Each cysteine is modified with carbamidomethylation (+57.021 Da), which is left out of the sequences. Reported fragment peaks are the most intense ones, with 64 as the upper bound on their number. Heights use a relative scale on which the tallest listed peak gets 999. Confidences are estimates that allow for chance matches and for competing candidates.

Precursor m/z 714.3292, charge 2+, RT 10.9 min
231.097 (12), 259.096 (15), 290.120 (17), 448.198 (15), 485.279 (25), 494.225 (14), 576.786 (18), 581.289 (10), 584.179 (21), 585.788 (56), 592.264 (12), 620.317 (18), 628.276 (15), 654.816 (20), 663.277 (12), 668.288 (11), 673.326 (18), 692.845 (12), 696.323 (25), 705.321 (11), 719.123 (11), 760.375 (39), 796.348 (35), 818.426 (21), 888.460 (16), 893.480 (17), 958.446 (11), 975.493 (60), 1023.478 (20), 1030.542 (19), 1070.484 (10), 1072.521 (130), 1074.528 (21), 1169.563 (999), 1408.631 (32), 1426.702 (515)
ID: EEPPSQEEQNLK
Probability: 0.55
Precursor neutral mass: 1426.644 Da
Fragment matches: a2 = 231.097 | b2 = 259.096 | y4-NH3 = 485.279 | y10-NH3^2 = 576.786 | b6 = 668.288 | parent-H2O^2 = 705.321 | y6 = 760.375 | y8-NH3 = 958.446 | y8 = 975.493 | y9 = 1072.521 | y10 = 1169.563

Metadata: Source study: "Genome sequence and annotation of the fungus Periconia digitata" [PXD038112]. This sample is of Periconia digitata origin. Experimental condition: strain: Y3 (CNCM I-4278); material: mycelium. The enzyme used for digestion was trypsin. The instrument in this experiment was timsTOF Pro.